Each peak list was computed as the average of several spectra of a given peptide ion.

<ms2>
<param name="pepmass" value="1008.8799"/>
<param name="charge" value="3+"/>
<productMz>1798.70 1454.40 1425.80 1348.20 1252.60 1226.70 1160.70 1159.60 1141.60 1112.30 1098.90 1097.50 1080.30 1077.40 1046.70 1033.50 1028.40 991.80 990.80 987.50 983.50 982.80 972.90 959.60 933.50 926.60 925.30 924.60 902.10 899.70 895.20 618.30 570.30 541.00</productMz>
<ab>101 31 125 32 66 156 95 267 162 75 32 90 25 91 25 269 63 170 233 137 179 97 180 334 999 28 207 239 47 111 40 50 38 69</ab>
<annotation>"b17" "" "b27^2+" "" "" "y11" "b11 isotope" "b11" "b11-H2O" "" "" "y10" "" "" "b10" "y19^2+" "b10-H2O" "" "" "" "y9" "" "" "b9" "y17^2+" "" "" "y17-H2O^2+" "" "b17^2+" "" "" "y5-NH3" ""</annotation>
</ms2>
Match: IGYANDILVSIPTDVQVENPTPTSLVLR
Certainty: weak

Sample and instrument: Sample organism: Schizosaccharomyces pombe. The fragments were produced by CID. The fragment scans are low resolution (about ±0.5 m/z).